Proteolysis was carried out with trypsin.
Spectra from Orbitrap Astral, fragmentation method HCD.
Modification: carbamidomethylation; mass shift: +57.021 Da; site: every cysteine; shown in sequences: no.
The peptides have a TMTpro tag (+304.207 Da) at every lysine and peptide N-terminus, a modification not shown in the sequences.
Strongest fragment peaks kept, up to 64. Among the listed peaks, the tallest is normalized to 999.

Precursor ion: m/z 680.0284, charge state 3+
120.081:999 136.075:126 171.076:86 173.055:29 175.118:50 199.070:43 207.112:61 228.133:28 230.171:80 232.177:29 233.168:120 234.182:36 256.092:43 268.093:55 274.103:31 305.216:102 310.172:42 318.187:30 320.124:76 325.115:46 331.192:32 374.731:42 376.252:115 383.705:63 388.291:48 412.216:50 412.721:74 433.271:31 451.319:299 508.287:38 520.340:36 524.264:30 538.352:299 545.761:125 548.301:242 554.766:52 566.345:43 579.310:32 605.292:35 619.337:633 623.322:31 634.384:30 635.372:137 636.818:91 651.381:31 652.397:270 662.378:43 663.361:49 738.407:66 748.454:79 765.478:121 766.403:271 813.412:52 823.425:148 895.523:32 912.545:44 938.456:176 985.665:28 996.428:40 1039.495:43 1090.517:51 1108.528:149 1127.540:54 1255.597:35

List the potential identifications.
AGDAFGDTSFLNSK, probability 0.99

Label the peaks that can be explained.
  120.081 immonium F
  619.337 b(4)
  451.319 y(1)
  538.352 y(2)
  766.403 b(5)
  652.397 y(3)
  548.301 b(3)
  938.456 b(7)
  1108.528 b(9)-18
  823.425 b(6)
  635.372 y(3)-17
  765.478 y(4)
  376.252 b(1)
  305.216 whole tag
  748.454 y(4)-17
  320.124 internal FGD
  738.407 a(5)
  912.545 y(5)
  256.092 internal GDT-18
  1039.495 b(8)
  374.731 y(4)-17^2
  520.340 y(2)-18
  1255.597 b(10)-18
  895.523 y(5)-17
  274.103 internal GDT
  433.271 b(2)
  634.384 y(3)-18
  318.187 y(3)-17^2
  173.055 internal GD
  228.133 internal LN